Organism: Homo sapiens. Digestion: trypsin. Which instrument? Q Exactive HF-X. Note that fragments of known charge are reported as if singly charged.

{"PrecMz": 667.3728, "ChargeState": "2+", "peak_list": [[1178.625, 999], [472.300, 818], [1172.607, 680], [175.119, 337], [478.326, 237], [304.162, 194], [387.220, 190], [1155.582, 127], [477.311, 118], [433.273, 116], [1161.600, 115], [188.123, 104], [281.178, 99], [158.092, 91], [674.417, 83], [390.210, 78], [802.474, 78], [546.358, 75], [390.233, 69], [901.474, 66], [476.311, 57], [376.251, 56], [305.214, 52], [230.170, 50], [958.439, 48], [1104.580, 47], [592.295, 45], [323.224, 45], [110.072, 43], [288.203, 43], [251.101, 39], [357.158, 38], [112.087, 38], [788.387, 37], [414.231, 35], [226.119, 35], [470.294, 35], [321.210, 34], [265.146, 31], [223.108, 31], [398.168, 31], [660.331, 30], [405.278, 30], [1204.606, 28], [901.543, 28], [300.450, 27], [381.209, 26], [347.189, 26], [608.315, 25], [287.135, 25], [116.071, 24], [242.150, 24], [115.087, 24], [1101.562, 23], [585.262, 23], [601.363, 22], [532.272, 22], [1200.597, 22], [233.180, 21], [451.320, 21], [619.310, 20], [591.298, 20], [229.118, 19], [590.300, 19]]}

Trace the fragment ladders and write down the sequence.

Precursor m/z 667.3728 at 2+ works out to 1332.731 Da neutral mass.

y series read C-terminus first; origin at water plus a proton (19.018):
y1 175.119: +156.101 = R
y2 304.162: +129.043 = E
y4 532.272: +228.110 = tentatively D + L/I, or E + V, or M + P, order unknown
y5 660.331: +128.059 = Q
y6 788.387: +128.056 = Q
y7 901.474: +113.087 = L/I
Last y ion to MH+: 432.26 = Q with the terminal +304.21

b series, N-terminal residue first, counted from a proton (1.007):
b1 433.273: +432.266 = Q with the terminal +304.21
b2 546.358: +113.085 = L/I
b3 674.417: +128.059 = Q
b4 802.474: +128.057 = Q
b5 901.543: +99.069 = V
Spacing between the final b ion and MH+ minus water: 414.18 = a gap, not read here

b 901.543 plus y 304.162 differs from the neutral mass plus two protons by 129.04 = E

The spectrum is assigned to (+304.21)-QLQQVEER, calculated mass 1332.732 Da. The ladders do not distinguish L from I.

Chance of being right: 99%
Peak labels: 112.09 -> immonium R-NH3, 158.09 -> y1-NH3, 175.12 -> y1, 287.14 -> y2-NH3, 304.16 -> y2, 305.21 -> tag ion, 405.28 -> a1, 433.27 -> b1, 532.27 -> y4, 546.36 -> b2, 660.33 -> y5, 674.42 -> b3, 788.39 -> y6, 802.47 -> b4, 901.47 -> y7, 901.54 -> b5